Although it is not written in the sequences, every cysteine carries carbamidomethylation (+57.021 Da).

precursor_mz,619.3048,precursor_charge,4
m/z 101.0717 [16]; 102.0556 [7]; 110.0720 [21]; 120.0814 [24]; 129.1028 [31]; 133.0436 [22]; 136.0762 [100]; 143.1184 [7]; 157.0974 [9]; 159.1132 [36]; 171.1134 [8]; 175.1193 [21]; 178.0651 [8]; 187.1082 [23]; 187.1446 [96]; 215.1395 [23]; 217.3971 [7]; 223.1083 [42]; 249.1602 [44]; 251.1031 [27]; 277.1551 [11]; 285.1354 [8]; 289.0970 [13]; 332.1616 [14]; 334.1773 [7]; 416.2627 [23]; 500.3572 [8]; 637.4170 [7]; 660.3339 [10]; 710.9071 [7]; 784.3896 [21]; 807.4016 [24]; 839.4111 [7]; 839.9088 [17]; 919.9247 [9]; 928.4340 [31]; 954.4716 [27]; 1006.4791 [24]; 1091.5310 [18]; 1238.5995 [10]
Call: VSYIGVCQSK[+114.0429]FHFFEDQLR 99%
Calculated monoisotopic mass: 2473.1849 Da
Precursor mass error: +2.1 ppm
Matched intensity: 82%
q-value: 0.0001
From protein: OCIA domain-containing protein 2 (OCIAD2, Q56VL3)
Residues: 100-118
Protein's organism: Homo sapiens
Measured neutral mass: 2473.190 Da
Order not fixed by the main ion series: V1-S2, Y3-I4, G5-V6, C7-Q8, S9-K10, E15-D16, Q17-L18
Marked peaks:
m/z 175.1193: y1
m/z 416.2627: y3
m/z 660.3339: y5
m/z 807.4016: y6
m/z 954.4716: y7
m/z 1091.5310: y8
m/z 1238.5995: y9
m/z 784.3896: y11++
m/z 928.4340: y13++
m/z 1006.4791: y15++
m/z 187.1082: b2
m/z 839.4111: y12-H2O++
m/z 839.9088: y12-NH3++
m/z 919.9247: y13-NH3++
m/z 332.1616: b3-H2O
m/z 159.1132: a2
m/z 129.1028: int. GV-CO
m/z 143.1184: int. IG-CO
m/z 157.0974: int. GV
m/z 171.1134: int. IG
m/z 223.1083: int. SY-CO
m/z 249.1602: int. YI-CO
m/z 251.1031: int. SY
m/z 277.1551: int. YI
m/z 285.1354: int. FH
m/z 289.0970: int. CQ
m/z 334.1773: int. YIG
m/z 101.0717: immonium Q
m/z 102.0556: immonium E
m/z 110.0720: immonium H
m/z 120.0814: immonium F
m/z 133.0436: immonium C(cam)
m/z 136.0762: immonium Y

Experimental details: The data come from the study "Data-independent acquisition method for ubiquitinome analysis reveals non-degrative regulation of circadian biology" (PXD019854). Sample source (organism): Homo sapiens. Experimental condition: strain: U2OS; material: cells; treatment: MG132 (proteasome inhibitor); dose: 10 µM; time: 4 h; medium: DMEM with 10% fetal bovine serum; extract: diGly (K-ε-GG) antibody enrichment; fraction: pool P2. Enzyme: trypsin. MS/MS on Q Exactive, fragmentation by HCD.